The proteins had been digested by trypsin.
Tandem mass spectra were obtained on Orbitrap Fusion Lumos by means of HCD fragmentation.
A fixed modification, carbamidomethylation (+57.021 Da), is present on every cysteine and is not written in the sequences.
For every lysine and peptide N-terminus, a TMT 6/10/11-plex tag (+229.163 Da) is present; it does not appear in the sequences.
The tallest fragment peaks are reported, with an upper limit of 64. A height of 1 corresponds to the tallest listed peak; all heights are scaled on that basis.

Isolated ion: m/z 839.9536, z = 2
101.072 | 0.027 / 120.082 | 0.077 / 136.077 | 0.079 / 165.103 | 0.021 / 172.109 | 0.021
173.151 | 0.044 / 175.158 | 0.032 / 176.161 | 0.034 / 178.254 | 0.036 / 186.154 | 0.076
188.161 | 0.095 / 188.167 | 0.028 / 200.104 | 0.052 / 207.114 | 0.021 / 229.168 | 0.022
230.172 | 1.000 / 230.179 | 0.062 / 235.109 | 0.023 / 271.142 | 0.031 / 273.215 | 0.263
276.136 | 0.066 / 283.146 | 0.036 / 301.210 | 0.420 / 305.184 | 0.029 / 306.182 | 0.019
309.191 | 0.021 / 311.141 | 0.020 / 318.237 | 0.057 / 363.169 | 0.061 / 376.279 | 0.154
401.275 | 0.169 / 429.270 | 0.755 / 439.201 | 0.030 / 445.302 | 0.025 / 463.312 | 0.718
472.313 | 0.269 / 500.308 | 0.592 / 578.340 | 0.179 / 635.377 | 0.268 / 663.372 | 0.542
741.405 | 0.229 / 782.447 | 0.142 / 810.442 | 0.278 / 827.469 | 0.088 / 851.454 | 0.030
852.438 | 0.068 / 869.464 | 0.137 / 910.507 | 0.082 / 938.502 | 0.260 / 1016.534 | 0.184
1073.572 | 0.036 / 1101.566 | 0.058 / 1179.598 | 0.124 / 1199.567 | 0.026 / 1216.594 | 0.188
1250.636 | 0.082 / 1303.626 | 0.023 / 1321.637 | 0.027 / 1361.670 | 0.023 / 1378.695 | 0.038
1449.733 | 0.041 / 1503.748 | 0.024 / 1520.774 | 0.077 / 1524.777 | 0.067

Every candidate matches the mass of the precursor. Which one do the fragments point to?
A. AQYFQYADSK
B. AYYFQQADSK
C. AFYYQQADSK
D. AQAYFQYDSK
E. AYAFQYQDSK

Candidate D.

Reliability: 0.99
Annotation:
- imm(Q), 101.072
- imm(F), 120.082
- imm(Y), 136.077
- internal QA-CO, 172.109
- internal QA, 200.104
- internal AY-CO, 207.114
- intact tag, 230.172
- internal AY, 235.109
- a1, 273.215
- internal FQ, 276.136
- internal YF-CO, 283.146
- b1, 301.210
- internal YF, 311.141
- internal QAY, 363.169
- y1, 376.279
- a2, 401.275
- b2, 429.270
- internal YFQ, 439.201
- y2-H2O, 445.302
- y2, 463.312
- a3, 472.313
- b3, 500.308
- y3, 578.340
- a4, 635.377
- b4, 663.372
- y4, 741.405
- a5, 782.447
- b5, 810.442
- y5-H2O, 851.454
- y5-NH3, 852.438
- y5, 869.464
- a6, 910.507
- b6, 938.502
- y6, 1016.534
- a7, 1073.572
- b7, 1101.566
- y7, 1179.598
- b8-NH3, 1199.567
- b8, 1216.594
- y8, 1250.636
- b9, 1303.626
- y9-NH3, 1361.670
- y9, 1378.695